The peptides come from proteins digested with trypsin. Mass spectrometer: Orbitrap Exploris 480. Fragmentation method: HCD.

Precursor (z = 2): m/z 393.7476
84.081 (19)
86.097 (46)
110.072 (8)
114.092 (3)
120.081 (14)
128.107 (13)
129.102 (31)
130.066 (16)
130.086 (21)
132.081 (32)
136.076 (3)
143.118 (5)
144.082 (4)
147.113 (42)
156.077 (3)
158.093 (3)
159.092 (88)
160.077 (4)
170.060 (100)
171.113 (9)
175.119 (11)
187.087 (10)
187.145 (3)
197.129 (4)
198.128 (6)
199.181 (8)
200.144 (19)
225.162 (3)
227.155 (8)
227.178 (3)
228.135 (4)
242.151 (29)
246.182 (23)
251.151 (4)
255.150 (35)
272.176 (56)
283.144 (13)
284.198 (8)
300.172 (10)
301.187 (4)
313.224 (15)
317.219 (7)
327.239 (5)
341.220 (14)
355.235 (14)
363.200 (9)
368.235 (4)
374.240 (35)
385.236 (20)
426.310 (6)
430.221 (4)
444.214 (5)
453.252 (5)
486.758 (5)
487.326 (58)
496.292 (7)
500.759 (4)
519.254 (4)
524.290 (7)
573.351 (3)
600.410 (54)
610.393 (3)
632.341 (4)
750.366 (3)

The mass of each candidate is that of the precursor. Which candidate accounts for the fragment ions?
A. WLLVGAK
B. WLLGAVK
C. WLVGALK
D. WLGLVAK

Chosen: B (WLLGAVK).

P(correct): 99%
Identified fragments: 147.11: y1, 246.18: y2, 317.22: y3, 374.24: y4, 487.33: y5, 600.41: y6, 300.17: b2, 129.10: y1-H2O, 130.09: y1-NH3, 272.18: a2, 385.24: prec-NH3 2+, 143.12: internal LG-CO, 171.11: internal LG, 199.18: internal LL-CO, 227.18: internal LL, 228.14: internal GAV, 242.15: internal LGA, 284.20: internal LLG, 341.22: internal LGAV, 355.24: internal LLGA, 84.08: imm. K-NH3, 86.10: imm. L/I, 159.09: imm. W